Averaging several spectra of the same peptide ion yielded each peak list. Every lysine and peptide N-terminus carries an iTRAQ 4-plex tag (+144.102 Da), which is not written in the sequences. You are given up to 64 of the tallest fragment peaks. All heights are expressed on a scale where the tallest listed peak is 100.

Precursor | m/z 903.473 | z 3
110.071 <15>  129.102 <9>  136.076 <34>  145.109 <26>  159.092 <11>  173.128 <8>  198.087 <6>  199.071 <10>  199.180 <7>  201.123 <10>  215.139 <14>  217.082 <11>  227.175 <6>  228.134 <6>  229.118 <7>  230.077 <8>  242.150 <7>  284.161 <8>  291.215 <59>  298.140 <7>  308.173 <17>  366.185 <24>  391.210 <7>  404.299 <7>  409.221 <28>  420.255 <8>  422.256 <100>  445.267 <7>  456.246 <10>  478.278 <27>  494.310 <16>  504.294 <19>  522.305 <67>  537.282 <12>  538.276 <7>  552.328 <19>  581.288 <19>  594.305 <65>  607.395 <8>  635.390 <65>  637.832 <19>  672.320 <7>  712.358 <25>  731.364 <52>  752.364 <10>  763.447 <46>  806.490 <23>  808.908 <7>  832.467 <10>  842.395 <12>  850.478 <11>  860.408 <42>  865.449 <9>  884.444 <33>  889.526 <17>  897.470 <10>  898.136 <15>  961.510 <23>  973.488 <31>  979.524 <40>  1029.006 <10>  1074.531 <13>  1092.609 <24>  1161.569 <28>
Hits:
1. YTILQSELLNDLSTIEHGDMK [high, 99%]
What each peak is: 291.22 (y1), 422.26 (y2), 537.28 (y3), 594.31 (y4), 731.36 (y5), 366.19 (y5(2+)), 860.41 (y6), 973.49 (y7), 1074.53 (y8), 1161.57 (y9), 581.29 (y9(2+)), 637.83 (y10(2+)), 752.36 (y12(2+)), 808.91 (y13(2+)), 865.45 (y14(2+)), 308.17 (b1), 409.22 (b2), 522.31 (b3), 635.39 (b4), 763.45 (b5), 850.48 (b6), 979.52 (b7), 1092.61 (b8), 842.40 (y6-H2O), 1029.01 (y17-NH3(2+)), 391.21 (b2-H2O), 504.29 (b3-H2O), 832.47 (b6-H2O), 961.51 (b7-H2O), 494.31 (a3), 607.40 (a4), 897.47 (precursor-H2O(3+)), 173.13 (int(LS-CO)), 199.07 (int(SE-H2O)), 199.18 (int(IL-CO)), 201.12 (int(LS)), 215.14 (int(TI)), 217.08 (int(SE)), 227.18 (int(IL)), 228.13 (int(LN)), 229.12 (int(DL)), 230.08 (int(ND)), 242.15 (int(LQ)), 456.25 (int(LLND)), 110.07 (immonium H), 136.08 (immonium Y), 145.11 (intact tag), 538.28 (y3 13C)

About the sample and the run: The sample was obtained from Plasmodium falciparum. The experiment used HCD for fragmentation.